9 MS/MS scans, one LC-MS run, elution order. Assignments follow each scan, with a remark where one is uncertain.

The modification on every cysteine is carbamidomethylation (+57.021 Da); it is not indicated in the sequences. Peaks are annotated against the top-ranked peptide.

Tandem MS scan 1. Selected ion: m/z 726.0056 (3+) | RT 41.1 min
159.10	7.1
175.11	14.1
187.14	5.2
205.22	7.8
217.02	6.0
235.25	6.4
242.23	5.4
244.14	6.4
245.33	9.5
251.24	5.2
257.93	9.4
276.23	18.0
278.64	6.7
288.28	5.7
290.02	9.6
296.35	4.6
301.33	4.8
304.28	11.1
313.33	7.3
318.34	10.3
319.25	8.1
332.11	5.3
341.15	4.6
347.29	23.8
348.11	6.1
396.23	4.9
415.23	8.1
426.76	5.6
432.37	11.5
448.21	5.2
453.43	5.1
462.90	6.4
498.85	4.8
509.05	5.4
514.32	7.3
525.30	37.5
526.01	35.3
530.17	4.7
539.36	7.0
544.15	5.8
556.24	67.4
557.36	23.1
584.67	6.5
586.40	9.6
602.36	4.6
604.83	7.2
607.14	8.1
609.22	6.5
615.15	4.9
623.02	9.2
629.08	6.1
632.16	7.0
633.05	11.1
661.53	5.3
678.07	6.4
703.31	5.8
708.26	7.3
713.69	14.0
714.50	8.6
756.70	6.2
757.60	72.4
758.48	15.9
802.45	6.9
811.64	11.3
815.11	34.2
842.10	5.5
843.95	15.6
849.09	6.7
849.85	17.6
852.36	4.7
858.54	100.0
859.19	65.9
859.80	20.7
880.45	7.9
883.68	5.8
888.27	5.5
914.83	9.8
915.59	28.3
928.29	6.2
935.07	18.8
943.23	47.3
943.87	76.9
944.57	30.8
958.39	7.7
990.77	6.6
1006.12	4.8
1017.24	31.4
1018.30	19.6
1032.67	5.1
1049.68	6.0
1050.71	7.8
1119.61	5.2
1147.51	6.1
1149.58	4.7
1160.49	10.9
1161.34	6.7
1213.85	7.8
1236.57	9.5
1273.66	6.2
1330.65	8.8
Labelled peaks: 175.11 [y1]; 290.02 [b3]; 347.29 [b4]; 525.30 [y9^2]; 556.24 [y4]; 557.36 [y4+i]; 713.69 [y12^2]; 757.60 [y13^2]; 815.11 [y14^2]; 858.54 [y15^2]; 859.19 [b17^2]; 914.83 [y16^2]; 943.87 [y17^2]; 1017.24 [y18^2]; 1049.68 [y9]
Possible identities: {"AAFGISDSYVDGSSFDPQRR picked at isotope +1": "very likely"}
Theoretical neutral mass: 2174.0029 Da | Intensity explained: 43% | Source protein: Serine/arginine repetitive matrix protein 2 (SRRM2, Q9UQ35) | Position in protein: 137-156

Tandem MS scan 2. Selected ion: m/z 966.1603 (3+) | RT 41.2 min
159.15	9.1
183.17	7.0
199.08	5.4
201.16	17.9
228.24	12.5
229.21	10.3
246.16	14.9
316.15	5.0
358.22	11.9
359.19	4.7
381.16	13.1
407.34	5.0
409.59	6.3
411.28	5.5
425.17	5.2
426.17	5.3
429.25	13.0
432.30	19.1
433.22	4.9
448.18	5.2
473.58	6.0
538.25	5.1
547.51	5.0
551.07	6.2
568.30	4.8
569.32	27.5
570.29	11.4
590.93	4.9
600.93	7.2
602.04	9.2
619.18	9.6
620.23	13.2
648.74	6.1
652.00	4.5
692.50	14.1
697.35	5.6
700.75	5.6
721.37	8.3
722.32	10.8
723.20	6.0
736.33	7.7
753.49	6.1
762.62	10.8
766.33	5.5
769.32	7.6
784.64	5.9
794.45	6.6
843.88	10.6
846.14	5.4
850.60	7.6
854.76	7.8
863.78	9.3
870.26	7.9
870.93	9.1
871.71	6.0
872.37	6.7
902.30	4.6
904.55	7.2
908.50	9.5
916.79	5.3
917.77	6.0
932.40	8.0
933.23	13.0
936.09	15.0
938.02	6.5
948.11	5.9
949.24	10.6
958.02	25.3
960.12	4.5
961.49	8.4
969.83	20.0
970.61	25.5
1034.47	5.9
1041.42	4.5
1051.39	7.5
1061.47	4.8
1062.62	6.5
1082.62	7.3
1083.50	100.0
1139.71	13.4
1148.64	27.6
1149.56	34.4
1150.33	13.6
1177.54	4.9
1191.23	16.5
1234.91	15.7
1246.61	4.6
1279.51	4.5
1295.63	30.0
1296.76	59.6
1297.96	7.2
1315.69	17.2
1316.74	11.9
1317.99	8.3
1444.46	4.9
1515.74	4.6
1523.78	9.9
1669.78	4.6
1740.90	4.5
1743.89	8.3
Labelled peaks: 201.16 [a2]; 358.22 [b3]; 411.28 [b4-18]; 429.25 [b4]; 692.50 [y6]; 870.93 [y17^2]; 969.83 [y19^2]; 1083.50 [y21^2]; 1191.23 [y23^2 or b24-18^2]; 1234.91 [y24^2]; 1515.74 [y14]; 1740.90 [y17]
Possible identities: {"DLEASSEPEPTPGAAKPETPQ(deam)APPLLPR": "long shot"}

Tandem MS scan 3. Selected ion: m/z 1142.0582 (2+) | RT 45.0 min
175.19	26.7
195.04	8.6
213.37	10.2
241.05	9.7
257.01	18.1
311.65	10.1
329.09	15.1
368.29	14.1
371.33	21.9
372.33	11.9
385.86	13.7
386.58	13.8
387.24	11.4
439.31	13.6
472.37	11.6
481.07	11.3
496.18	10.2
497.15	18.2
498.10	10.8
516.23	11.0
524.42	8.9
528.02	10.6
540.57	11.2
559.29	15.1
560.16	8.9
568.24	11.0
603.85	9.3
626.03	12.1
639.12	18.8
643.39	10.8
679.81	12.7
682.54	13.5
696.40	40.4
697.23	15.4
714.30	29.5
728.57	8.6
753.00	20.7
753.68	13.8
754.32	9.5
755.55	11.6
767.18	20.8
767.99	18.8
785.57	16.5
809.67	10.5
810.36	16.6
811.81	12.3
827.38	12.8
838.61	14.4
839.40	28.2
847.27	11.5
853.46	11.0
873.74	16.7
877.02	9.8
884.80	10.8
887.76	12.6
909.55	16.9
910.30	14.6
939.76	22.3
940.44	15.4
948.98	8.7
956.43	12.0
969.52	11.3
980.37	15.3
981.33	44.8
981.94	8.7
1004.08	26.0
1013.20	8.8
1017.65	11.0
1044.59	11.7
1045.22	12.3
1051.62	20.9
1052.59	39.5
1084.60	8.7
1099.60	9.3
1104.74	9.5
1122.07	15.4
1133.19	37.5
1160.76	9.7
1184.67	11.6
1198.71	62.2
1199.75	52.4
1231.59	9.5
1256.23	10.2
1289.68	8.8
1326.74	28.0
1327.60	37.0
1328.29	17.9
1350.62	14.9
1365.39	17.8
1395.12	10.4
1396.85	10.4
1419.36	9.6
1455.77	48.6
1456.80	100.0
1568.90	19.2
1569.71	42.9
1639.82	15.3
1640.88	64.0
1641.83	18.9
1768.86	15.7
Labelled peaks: 175.19 [y1]; 241.05 [b2-18]; 371.33 [y3]; 387.24 [b3]; 472.37 [y4]; 497.15 [b4-18]; 559.29 [y5]; 643.39 [b5]; 696.40 [y6]; 714.30 [b6]; 728.57 [y14^2]; 810.36 [b7-17]; 827.38 [b7]; 838.61 [y8]; 909.55 [y9]; 956.43 [b8]; 1051.62 [y11]; 1084.60 [b9]; 1198.71 [y12]; 1199.75 [y12+i]; 1231.59 [b10]; 1326.74 [y13]; 1455.77 [y14]; 1568.90 [y15]; 1569.71 [b15-17]; 1639.82 [y16]
Possible identities: {"EEQQQALEQFAAAAAHSTPVR picked at isotope +1": "likely", "EEQQQALEQ(deam)FAAAAAHSTPVR": "long shot"}
Deamidation and a 13C precursor both add about 1 Da.
Source protein: Band 4.1-like protein 3 (EPB41L3, Q9Y2J2) | Position in protein: 39-59

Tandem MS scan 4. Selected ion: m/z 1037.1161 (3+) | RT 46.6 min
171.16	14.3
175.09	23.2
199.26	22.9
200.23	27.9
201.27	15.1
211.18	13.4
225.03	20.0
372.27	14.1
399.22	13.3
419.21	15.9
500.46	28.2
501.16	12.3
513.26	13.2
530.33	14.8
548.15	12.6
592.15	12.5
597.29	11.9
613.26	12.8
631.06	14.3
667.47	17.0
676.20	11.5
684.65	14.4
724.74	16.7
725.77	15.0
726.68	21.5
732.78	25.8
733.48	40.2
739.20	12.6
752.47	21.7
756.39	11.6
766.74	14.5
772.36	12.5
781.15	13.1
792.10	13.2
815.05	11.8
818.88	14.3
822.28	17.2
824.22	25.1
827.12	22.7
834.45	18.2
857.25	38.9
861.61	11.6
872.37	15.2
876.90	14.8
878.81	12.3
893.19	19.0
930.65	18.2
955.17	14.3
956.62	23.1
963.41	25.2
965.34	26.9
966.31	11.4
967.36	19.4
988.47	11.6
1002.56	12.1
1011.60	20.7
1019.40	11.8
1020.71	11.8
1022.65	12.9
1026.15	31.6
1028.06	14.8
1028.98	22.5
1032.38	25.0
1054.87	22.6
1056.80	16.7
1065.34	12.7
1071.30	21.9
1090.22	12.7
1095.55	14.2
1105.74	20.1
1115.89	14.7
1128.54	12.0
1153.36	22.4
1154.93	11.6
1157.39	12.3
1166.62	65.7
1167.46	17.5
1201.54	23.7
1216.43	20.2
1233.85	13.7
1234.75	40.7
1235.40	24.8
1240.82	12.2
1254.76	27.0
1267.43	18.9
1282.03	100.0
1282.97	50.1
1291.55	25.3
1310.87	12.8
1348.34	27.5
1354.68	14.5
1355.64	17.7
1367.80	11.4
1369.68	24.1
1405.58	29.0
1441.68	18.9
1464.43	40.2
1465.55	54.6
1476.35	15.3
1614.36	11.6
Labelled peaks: 171.16 [a2]; 175.09 [y1]; 199.26 [b2]; 419.21 [y3]; 548.15 [y4]; 676.20 [y5]; 834.45 [y7]; 965.34 [y8]; 966.31 [y8+i]; 1464.43 [y13]
Possible identities: {"VVVPATEEEAEVDEFPTDGEMSAQEEDR picked at isotope +1": "likely"}

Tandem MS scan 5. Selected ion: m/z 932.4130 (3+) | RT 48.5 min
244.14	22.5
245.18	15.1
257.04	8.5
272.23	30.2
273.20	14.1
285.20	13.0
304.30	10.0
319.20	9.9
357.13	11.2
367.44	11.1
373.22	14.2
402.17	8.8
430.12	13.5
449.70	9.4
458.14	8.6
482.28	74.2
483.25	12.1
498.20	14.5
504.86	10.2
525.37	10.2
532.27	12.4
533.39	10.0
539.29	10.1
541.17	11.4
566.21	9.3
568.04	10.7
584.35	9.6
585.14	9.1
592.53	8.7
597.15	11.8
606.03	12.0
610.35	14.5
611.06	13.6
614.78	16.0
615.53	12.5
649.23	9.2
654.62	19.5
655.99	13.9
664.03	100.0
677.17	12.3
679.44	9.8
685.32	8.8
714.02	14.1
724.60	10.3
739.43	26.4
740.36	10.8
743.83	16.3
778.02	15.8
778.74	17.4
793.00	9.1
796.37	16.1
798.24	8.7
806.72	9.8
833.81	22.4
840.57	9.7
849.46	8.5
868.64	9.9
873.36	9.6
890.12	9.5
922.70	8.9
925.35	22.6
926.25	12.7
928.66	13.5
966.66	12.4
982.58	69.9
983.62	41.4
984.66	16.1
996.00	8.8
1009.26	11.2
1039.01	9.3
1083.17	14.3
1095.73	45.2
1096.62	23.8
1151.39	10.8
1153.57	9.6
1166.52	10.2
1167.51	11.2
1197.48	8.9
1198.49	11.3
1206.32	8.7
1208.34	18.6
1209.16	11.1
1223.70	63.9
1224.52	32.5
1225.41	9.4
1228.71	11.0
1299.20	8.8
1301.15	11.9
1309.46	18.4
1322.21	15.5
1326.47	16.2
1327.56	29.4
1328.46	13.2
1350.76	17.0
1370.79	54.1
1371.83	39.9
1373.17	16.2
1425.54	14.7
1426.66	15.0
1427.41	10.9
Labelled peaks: 272.23 [y2]; 285.20 [b2]; 482.28 [y4 or b4-98]; 610.35 [y5]; 614.78 [b11-98^2]; 649.23 [b5-18]; 664.03 [b11^2]; 739.43 [y6]; 740.36 [y6+i]; 796.37 [b6]; 868.64 [y7]; 925.35 [b7]; 926.25 [b7+i]; 982.58 [y8]; 983.62 [y8+i]; 1095.73 [y9]; 1096.62 [y9+i]; 1166.52 [y10]; 1197.48 [b10]; 1206.32 [b21^2]; 1223.70 [y11]; 1224.52 [y11+i]; 1309.46 [b11-17]; 1326.47 [b11]; 1327.56 [b12-98]; 1328.46 [b12-98+i]; 1370.79 [y12]; 1371.83 [y12+i]; 1425.54 [b12]; 1426.66 [b12+i]
Possible identities: {"HFS(ph)QSEETGNEVFGALNEEQPLPR": "likely", "HFSQS(ph)EETGNEVFGALNEEQPLPR": "long shot"}
Too few site-determining ions to place the modification firmly.
Source protein: Ral GTPase-activating protein subunit alpha-1 (RALGAPA1, Q6GYQ0) | Position in protein: 771-794

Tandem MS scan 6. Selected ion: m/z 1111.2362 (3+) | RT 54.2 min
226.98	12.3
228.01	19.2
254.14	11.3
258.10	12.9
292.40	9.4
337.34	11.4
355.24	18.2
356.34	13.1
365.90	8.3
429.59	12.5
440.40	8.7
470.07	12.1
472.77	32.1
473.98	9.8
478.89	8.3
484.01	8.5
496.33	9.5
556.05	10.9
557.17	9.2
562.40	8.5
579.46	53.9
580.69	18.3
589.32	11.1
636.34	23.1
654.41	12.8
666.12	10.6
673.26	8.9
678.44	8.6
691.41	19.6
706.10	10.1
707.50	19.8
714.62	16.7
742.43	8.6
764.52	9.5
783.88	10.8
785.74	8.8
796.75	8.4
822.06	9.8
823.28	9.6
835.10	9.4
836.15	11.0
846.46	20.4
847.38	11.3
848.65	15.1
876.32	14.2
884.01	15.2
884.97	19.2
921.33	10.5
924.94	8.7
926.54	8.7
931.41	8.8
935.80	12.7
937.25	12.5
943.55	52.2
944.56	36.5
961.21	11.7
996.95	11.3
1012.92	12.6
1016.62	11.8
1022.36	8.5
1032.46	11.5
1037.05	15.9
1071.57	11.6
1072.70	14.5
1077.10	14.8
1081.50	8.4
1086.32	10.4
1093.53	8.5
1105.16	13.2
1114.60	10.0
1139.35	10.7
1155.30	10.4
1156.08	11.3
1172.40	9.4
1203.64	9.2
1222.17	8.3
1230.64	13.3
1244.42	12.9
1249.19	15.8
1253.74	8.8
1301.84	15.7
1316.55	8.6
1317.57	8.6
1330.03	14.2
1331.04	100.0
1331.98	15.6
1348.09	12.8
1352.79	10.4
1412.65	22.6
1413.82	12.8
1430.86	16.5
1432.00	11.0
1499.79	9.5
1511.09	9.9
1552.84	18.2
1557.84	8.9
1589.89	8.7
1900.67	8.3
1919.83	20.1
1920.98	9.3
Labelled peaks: 228.01 [b2]; 254.14 [y2-18]; 472.77 [y9^2]; 562.40 [y5-17]; 579.46 [y5]; 678.44 [y6]; 707.50 [y13^2]; 835.10 [b15^2]; 846.46 [y8]; 847.38 [y8+i]; 926.54 [y9-17]; 943.55 [y9]; 944.56 [y9+i]; 1022.36 [b9]; 1072.70 [y10]; 1156.08 [y21^2]; 1316.55 [y12]; 1317.57 [y12+i]; 1331.04 [y24^2]; 1430.86 [y26^2]; 1552.84 [y28^2]
Possible identities: {"VQEDEAPPRPPLPELYSPEDQ(deam)PPAVPPLPR": "long shot"}

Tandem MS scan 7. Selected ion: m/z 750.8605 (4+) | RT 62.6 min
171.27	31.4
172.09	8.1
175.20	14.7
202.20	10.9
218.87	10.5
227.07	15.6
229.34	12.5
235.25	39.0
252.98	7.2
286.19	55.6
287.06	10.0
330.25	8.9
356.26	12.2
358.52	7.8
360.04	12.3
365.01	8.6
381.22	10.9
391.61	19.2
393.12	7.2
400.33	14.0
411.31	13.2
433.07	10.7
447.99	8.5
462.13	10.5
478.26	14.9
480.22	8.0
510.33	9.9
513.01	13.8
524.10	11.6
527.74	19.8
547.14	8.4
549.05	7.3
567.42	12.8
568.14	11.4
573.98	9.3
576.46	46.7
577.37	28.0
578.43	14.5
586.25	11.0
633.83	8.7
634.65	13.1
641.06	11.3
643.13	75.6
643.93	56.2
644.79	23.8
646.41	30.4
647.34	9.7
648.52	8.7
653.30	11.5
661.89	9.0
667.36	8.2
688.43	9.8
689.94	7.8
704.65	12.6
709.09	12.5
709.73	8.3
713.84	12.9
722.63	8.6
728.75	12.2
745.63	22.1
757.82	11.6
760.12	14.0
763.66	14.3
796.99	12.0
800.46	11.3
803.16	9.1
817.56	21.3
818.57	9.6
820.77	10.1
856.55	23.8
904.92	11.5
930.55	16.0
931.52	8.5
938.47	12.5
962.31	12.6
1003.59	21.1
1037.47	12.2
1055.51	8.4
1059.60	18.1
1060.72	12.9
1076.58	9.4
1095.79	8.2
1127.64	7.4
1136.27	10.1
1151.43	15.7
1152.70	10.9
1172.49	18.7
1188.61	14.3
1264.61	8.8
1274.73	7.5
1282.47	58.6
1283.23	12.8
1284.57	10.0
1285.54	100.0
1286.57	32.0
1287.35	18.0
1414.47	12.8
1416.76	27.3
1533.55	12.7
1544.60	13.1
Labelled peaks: 171.27 [b2]; 175.20 [y1]; 286.19 [b3]; 411.31 [y3]; 688.43 [y5]; 709.09 [y11^2]; 800.46 [y6-17 or y19^3]; 817.56 [y6]; 818.57 [y6+i]; 904.92 [y14^2]; 930.55 [y7]; 931.52 [y7+i]; 1059.60 [y8]; 1060.72 [y8+i]; 1188.61 [y9]; 1285.54 [y10]; 1286.57 [y10+i]; 1416.76 [y11]
Possible identities: {"GLDFPAIQHVINYDMPEEIENYVHR picked at isotope +1": "toss-up", "GLDFPAIQ(deam)HVINYDMPEEIENYVHR": "long shot", "GLDFPAIQHVIN(deam)YDMPEEIENYVHR": "long shot"}
Source protein: Probable ATP-dependent RNA helicase DDX41 (DDX41, Q9UJV9) | Position in protein: 495-519

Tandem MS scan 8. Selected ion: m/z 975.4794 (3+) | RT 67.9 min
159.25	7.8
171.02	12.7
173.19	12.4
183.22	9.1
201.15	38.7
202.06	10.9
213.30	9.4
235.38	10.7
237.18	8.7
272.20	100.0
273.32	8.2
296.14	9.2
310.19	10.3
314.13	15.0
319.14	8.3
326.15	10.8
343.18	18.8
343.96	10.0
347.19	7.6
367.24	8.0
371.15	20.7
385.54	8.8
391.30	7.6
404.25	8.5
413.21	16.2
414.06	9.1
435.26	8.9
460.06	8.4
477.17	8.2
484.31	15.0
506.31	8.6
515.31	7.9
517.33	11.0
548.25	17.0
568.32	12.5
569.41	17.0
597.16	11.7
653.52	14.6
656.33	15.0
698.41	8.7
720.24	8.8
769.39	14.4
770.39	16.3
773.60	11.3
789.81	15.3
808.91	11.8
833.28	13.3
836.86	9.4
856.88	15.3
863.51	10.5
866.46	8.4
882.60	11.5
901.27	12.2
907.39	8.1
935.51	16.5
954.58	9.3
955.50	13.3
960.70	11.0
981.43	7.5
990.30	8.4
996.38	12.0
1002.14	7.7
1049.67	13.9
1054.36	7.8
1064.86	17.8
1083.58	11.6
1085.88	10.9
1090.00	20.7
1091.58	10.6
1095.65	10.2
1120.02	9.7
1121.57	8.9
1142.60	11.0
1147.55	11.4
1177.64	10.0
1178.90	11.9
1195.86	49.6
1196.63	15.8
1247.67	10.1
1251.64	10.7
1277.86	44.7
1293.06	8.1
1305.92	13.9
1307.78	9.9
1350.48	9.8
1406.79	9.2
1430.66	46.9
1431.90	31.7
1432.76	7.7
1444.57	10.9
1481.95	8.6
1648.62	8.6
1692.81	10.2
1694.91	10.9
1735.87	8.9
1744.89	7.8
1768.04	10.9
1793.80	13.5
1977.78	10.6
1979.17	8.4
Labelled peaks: 159.25 [immonium W]; 173.19 [a2]; 201.15 [b2]; 272.20 [b3]; 310.19 [y2]; 343.18 [a4]; 371.15 [b4]; 391.30 [y3-18]; 506.31 [a5]; 569.41 [y4]; 656.33 [y5]; 769.39 [y6]; 773.60 [y12^2]; 955.50 [y7]; 1083.58 [y8]; 1090.00 [y18^2]; 1147.55 [y19^2]; 1195.86 [y20^2]; 1307.78 [b23^2]; 1430.66 [y11]; 1692.81 [y13]; 1793.80 [y14]
Possible identities: {"AEAVYPDTVALTFDPIHQWLSCVYK picked at isotope +1": "toss-up"}

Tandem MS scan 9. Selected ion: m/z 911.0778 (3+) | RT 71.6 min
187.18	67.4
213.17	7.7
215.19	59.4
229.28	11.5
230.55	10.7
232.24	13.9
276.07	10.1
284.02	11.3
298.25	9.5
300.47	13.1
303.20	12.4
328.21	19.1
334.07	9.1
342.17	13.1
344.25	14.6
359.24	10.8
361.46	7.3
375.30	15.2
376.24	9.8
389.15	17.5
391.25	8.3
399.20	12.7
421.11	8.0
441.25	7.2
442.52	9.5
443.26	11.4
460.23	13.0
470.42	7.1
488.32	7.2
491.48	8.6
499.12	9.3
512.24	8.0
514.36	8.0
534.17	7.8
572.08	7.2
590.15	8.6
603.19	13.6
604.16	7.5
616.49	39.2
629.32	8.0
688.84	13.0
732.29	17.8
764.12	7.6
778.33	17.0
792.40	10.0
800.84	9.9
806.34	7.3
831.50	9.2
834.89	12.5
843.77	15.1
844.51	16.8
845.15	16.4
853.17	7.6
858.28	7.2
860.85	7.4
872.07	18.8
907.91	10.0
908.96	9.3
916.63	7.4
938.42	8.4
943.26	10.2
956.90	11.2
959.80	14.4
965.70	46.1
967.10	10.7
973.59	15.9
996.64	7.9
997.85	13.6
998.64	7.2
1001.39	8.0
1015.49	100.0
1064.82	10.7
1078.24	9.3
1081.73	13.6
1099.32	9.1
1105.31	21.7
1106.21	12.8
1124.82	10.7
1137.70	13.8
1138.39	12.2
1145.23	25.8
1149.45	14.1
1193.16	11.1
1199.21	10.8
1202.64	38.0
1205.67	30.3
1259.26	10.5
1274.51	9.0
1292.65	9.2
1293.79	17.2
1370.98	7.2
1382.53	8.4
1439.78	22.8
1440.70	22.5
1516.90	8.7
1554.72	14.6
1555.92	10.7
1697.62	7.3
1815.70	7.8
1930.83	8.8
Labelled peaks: no ion series assigned
Possible identities: unassigned

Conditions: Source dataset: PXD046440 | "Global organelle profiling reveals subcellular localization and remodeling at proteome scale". Species listed for the study: Homo sapiens and Human coronavirus OC43. The study maps the subcellular location of human proteins by immuno-capture of organelles and subcellular structures from HEK293 cells carrying CRISPR-introduced endogenous tags, followed by mass spectrometry. It also profiles how protein localization changes after infection with coronavirus OC43. A centrifugation-based nuclear/organelle/cytosol fractionation complements the immunoprecipitations. Sample conditions: strain: HEK293; material: cells. For digestion, trypsin was used. Tandem mass spectra were obtained on Orbitrap Fusion Lumos by means of HCD fragmentation. Fragment masses are of low resolution, good to about 0.5 m/z.